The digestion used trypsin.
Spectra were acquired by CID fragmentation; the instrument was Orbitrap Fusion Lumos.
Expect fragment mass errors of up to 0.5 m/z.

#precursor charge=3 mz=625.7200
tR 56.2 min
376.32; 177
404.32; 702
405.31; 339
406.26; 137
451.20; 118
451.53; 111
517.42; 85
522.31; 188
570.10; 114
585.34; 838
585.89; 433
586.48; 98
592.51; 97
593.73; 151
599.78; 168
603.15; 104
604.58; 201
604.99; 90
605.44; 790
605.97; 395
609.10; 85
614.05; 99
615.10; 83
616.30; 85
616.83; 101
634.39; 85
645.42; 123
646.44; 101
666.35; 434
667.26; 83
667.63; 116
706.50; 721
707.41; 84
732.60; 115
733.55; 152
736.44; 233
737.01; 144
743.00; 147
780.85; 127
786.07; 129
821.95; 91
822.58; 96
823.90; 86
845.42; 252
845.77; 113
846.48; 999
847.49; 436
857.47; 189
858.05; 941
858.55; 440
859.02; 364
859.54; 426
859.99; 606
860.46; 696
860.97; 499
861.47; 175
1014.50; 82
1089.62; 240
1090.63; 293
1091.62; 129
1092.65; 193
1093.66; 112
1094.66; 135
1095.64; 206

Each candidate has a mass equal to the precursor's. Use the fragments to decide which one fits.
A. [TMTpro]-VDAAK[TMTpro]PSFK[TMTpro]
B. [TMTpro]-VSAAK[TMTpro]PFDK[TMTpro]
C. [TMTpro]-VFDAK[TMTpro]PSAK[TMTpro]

Answer C: [TMTpro]-VFDAK[TMTpro]PSAK[TMTpro].

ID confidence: almost certain
Ions assigned:
451.20  y1
522.31  y2
706.50  y4
570.10  y5²⁺
605.44  y6²⁺
736.44  y8²⁺
404.32  b1
666.35  b3
585.34  b5²⁺
376.32  a1
667.26  b3+i
707.41  y4+i